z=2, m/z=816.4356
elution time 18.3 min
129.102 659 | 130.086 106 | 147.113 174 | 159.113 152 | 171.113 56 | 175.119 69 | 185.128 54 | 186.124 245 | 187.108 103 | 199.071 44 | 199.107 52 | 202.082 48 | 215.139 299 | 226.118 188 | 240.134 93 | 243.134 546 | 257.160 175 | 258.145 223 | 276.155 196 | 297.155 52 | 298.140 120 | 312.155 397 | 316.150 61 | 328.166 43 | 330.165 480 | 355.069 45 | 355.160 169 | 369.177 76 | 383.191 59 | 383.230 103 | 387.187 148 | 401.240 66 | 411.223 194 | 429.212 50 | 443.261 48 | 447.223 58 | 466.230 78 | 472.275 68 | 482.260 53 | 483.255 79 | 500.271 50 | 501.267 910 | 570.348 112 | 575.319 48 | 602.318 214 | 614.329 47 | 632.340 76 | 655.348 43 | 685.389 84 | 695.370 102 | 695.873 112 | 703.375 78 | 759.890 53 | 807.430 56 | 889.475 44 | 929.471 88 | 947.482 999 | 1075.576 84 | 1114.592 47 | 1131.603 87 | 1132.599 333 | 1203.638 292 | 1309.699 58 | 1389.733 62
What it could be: {"LESVAGKPTFTPQEK": "99%"}
Elemental formula: C73H118N18O24
Theoretical neutral mass: 1630.8566 Da
Explained intensity: 85%
Bond coverage: 11 of 14
Organism: Aliivibrio salmonicida
Precursor neutral mass: 1630.857 Da
Annotated peaks: y1-H2O at 129.10 | y1-NH3 at 130.09 | y1 at 147.11 | int(SV-CO) at 159.11 | int(VA) at 171.11 | int(GK) at 186.12 | int(SV) at 187.11 | int(PT) at 199.11 | a2 at 215.14 | int(PQ) at 226.12 | b2 at 243.13 | int(AGK) at 257.16 | y2-H2O at 258.15 | y2 at 276.16 | int(ESV-H2O) at 298.14 | b3-H2O at 312.16 | int(ESV) at 316.15 | b3 at 330.17 | int(PQE) at 355.16 | y3-NH3 at 387.19 | b4-H2O at 411.22 | int(PTFT) at 447.22 | a5 at 472.28 | b5-H2O at 482.26 | y4-H2O at 483.26 | b5 at 500.27 | y4 at 501.27 | y5 at 602.32 | b7 at 685.39 | y13^2+ at 695.37 | y13^2+ 13C at 695.87 | y14^2+ at 759.89 | precursor-H2O^2+ at 807.43 | y8-H2O at 929.47 | y8 at 947.48 | y9 at 1075.58 | b11 at 1131.60 | y10 at 1132.60 | y11 at 1203.64 | y13 at 1389.73

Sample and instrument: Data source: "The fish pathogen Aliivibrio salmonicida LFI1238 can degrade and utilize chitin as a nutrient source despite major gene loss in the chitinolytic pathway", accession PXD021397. Source organism: Aliivibrio salmonicida LFI1238. Sample details: strain: LFI1238; medium: minimal medium with 1% beta-chitin as sole carbon source; time: mid-exponential phase. Proteins were proteolysed with trypsin. Instrument: Q Exactive (fragmentation by HCD).